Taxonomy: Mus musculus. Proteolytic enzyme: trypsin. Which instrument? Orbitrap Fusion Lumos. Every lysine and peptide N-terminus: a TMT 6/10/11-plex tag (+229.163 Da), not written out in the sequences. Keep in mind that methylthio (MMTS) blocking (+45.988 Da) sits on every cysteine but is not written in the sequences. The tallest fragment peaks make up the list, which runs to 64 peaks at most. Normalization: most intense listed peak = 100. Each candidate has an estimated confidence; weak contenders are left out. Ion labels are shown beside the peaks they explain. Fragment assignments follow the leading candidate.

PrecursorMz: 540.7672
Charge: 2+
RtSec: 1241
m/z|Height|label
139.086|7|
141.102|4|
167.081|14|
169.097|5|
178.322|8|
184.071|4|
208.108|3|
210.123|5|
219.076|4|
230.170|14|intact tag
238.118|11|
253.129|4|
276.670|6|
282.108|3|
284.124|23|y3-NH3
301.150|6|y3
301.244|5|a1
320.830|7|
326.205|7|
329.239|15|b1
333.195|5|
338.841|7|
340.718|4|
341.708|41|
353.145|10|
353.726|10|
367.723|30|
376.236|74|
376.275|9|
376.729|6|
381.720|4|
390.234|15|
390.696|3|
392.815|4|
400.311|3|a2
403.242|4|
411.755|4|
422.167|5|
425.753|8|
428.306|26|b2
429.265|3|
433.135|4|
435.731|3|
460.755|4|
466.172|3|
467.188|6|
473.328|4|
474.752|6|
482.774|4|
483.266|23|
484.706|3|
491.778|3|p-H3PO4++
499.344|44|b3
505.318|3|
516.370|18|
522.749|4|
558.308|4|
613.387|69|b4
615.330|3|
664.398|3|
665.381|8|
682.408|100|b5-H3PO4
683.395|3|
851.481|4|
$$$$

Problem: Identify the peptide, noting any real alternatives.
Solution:
- VVANS[+79.9663]PAN - high, 98%

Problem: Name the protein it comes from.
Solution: Isoform 2 of LIM domain-binding protein 3 (Ldb3, Q9JKS4-2), residues 108 to 115; it is shared, with other genes numbering 1.

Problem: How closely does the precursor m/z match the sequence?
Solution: The calculated m/z equals 540.7680; accordingly, the error equals -1.6 ppm.